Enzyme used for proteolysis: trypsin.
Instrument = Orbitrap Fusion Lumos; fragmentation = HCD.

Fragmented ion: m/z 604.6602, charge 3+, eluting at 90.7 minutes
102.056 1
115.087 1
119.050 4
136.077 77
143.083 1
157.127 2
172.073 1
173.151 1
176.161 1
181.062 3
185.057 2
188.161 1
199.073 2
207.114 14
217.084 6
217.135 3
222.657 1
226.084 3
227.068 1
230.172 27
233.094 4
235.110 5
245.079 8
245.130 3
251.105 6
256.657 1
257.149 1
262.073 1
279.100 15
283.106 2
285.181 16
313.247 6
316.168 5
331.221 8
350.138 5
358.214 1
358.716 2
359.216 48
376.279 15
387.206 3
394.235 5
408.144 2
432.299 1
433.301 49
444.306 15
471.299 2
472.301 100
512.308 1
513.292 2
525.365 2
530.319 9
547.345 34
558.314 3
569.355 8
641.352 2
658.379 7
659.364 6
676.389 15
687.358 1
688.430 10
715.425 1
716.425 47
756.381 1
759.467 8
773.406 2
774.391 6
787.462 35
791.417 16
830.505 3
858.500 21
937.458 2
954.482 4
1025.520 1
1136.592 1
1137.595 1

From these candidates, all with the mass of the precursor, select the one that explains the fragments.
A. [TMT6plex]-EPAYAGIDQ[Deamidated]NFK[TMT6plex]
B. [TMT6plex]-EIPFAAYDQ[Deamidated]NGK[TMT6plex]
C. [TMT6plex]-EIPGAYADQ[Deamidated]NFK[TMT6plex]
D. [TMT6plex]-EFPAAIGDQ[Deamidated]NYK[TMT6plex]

B, that is, [TMT6plex]-EIPFAAYDQ[Deamidated]NGK[TMT6plex]. The matched b and y ions number 2 for A, 14 for B, 4 for C and 4 for D.

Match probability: 0.95
Peak annotations: E immonium (102.056), internal AA-28 (115.087), Y immonium (136.077), internal AA (143.083), internal NG (172.073), internal AY-28 (207.114), internal DQ[Deamidated]-28 (217.084), internal PF-28 (217.135), whole tag (230.172), internal AY (235.110), internal DQ[Deamidated] (245.079), internal PF (245.130), internal YD-28 (251.105), internal YD (279.100), internal PFA (316.168), a1 (331.221), internal AYD (350.138), internal IPF (358.214), b1 (359.216), y1 (376.279), y5-18^2+ (387.206), internal YDQ[Deamidated] (408.144), y2 (433.301), a2 (444.306), b2 (472.301), y3-17 (530.319), y3 (547.345), b3 (569.355), y4-18 (658.379), y4-17 (659.364), y4 (676.389), a4 (688.430), b4 (716.425), a5 (759.467), y5-18 (773.406), y5-17 (774.391), b5 (787.462), y5 (791.417), a6 (830.505), b6 (858.500), y6-17 (937.458), y6 (954.482), y7 (1025.520), b8 (1136.592), b8 isotope (1137.595)